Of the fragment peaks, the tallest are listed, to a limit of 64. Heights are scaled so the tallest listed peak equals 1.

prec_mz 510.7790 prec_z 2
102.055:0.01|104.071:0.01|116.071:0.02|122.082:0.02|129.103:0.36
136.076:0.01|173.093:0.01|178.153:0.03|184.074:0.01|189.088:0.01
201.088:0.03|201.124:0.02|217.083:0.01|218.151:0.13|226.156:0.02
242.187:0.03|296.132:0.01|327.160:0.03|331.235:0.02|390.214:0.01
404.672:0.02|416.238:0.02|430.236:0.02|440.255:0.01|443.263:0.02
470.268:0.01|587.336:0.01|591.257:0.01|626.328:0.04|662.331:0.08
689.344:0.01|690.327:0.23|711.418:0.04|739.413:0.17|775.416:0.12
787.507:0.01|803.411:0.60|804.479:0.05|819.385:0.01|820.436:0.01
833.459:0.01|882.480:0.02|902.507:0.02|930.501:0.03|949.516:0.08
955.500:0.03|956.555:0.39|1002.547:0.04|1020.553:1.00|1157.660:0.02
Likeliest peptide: SEM[Oxidation]RAVIKA
Est. probability: 0.98
Backbone bonds with an ion: 4 of 8
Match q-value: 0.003
Neutral mass: 1019.543 Da
Explained peaks: y(2) 218.151, y(3) 331.235, y(7) 804.479, b(2) 217.083, b(5) 591.257, b(5)²⁺ 296.132, b(6) 690.327, b(7) 803.411, y(2)-NH3 201.124, b(6)-CH4SO 626.328, b(7)-CH4SO 739.413, a(2) 189.088, a(6) 662.331, a(7) 775.416, p 1020.553, Imm-E 102.055

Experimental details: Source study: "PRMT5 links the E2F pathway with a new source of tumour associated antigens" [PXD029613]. Organism: Homo sapiens. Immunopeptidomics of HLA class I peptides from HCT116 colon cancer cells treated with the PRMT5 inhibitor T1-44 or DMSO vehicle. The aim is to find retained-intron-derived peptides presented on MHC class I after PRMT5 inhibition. Recorded for this sample: strain: HCT116; material: colon cancer cells. Prep note: protease digestion skipped. MS instrument: Orbitrap Fusion Lumos.